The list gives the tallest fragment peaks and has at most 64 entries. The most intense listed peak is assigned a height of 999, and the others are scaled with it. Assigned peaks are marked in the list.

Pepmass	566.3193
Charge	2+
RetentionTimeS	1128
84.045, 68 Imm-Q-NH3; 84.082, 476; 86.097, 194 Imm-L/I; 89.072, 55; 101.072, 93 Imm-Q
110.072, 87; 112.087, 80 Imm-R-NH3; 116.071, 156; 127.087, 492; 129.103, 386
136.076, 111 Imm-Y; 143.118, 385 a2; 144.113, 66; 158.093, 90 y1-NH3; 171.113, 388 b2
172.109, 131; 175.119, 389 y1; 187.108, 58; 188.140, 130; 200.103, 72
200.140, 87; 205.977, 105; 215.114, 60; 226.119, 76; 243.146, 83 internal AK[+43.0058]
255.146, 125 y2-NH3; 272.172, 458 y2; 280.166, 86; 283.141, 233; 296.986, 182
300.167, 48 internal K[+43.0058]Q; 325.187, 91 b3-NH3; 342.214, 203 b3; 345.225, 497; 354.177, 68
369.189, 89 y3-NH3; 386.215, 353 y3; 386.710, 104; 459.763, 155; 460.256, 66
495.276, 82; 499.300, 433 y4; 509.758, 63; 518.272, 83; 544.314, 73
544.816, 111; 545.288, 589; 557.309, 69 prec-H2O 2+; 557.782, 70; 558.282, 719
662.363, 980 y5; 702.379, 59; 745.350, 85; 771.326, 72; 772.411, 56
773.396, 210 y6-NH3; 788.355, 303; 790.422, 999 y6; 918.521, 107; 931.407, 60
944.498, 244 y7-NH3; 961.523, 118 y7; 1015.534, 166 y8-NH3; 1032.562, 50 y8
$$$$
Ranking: {"VAK[+43.0058]QYLNPR": "90%"}
Calculated monoisotopic mass: 1130.6196 Da; Mass error: +3.9 ppm; Matched intensity: 51%; Protein match: Putative Zn-dependent peptidase, M16 family (NITINOP_1392, A0A0S4KRJ9); Species: Candidatus Nitrospira; Observed mass: 1130.624 Da

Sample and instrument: The origin of the sample is Candidatus Nitrospira inopinata. The protein sample was treated with trypsin for digestion. MS2 spectra: HCD, acquired on Q Exactive HF.